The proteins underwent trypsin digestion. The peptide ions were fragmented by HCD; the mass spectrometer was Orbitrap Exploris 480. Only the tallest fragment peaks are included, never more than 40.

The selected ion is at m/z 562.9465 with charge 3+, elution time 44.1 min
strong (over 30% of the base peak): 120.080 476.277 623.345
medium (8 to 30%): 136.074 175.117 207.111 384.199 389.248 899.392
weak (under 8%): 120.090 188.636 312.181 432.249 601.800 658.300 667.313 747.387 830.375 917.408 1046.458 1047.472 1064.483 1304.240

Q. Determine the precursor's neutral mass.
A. Mass (neutral) 1685.818 Da, computed as (m/z − 1.00728) × 3.

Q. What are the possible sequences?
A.
1. FVHPEGYSFFSTLR [confident]

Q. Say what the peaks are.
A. 120.080 is imm F; 136.074 is imm Y; 175.117 is y(1); 312.181 is y(5)++; 384.199 is b(3); 389.248 is y(3); 476.277 is y(4); 623.345 is y(5); 667.313 is b(6); 830.375 is b(7); 899.392 is b(8)-H2O; 917.408 is b(8); 1046.458 is b(9)-H2O; 1064.483 is b(9)

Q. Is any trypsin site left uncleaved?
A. No.

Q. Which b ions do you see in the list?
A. b3, b6, b7, b8 and b9.

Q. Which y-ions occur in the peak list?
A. y1, y3, y4 and y5.

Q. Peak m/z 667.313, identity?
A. m/z 667.313 is identified as b(6), representing the first 6 residues (FVHPEG), charge 1+.